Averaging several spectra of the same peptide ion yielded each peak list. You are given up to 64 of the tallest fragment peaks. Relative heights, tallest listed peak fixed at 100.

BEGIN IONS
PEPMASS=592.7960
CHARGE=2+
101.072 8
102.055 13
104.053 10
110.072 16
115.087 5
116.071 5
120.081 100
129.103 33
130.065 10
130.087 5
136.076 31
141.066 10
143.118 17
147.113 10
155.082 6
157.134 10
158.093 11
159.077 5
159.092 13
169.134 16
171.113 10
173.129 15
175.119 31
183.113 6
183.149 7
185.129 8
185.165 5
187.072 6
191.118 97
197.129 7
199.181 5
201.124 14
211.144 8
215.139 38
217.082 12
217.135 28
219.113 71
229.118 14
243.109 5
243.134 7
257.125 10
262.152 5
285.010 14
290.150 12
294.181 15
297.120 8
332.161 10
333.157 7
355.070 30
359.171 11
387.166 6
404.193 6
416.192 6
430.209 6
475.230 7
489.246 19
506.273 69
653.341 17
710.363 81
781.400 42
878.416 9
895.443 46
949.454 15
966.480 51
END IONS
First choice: AFANAGFPFSR, probability 99%
Calculated mass: 1183.5774 Da
Share of listed intensity explained: 59%
Bond coverage: 8 of 10
Organism: Escherichia coli
Order not fixed by the main ion series: A1-F2, P8-F9
Explained peaks: 120.08 = Imm-F, 191.12 = a2, 710.36 = y6, 219.11 = b2, 506.27 = y4, 966.48 = y9, 895.44 = y8, 781.40 = y7, 175.12 = y1, 489.25 = y4-17, 653.34 = y5, 949.45 = y9-17, 290.15 = b3, 158.09 = y1-17, 257.13 = internal ANA, 332.16 = internal PFS, 878.42 = y8-17, 475.23 = b5, 333.16 = internal FAN, 404.19 = b4, 387.17 = b4-17, 262.15 = y2, 243.11 = internal NAG

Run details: Organism: Escherichia coli. The method of fragmentation was HCD.